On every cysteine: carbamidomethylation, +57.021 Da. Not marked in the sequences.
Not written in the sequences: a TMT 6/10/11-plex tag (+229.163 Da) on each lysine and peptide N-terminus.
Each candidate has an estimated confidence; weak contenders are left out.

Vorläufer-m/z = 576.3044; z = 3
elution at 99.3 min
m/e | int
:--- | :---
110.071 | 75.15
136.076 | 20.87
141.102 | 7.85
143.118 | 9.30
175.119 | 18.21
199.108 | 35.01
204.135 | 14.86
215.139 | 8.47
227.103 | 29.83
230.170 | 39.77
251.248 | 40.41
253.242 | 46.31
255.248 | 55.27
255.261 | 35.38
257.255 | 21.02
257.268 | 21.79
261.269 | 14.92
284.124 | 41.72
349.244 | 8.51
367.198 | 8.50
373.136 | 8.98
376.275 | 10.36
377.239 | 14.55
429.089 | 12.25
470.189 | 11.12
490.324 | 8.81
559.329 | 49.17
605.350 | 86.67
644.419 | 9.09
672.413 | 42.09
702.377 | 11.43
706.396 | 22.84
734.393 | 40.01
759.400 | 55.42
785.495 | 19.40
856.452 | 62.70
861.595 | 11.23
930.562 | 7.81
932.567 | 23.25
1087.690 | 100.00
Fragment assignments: 110.071: imm H | 175.119: y1 | 230.170: whole tag | 349.244: a1 | 373.136: GGEE internal | 377.239: b1 | 470.189: PGGEE internal | 490.324: b2 | 605.350: b3 | 702.377: y6 | 706.396: a4 | 734.393: b4 | 759.400: y7 | 856.452: y8
Shortlist:
- FLDEHPGGEEVLR - very high
Formula: C74[13C]4H120N19[15N]O24 | Calculated mass: 1725.8889 Da | Precursor error: +1.4 ppm | Bond coverage: 8 of 12 | Residues whose order the peaks leave open: G8-L12

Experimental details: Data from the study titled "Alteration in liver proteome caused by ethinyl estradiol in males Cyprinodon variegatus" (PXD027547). Organism: Cyprinodon variegatus. The study asks how the synthetic estrogen ethinyl estradiol changes the liver proteome of adult male sheepshead minnow. Fish were exposed to 100 ng/L ethinyl estradiol or a DMSO solvent control for 7 days. Five pools per treatment, each of three fish, were labelled in one TMT10-plex set and split into 8 fractions. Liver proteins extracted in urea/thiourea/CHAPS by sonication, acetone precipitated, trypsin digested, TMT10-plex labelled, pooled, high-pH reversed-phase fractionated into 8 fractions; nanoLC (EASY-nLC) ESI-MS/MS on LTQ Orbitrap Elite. The sample: run type: fraction series; material: liver; sex: male; TMT mix: 5 ethinyl estradiol 100 ng/L pools and 5 solvent control (DMSO) pools; time: 7 days exposure. Enzyme used for proteolysis: trypsin. The instrument was LTQ Orbitrap Elite.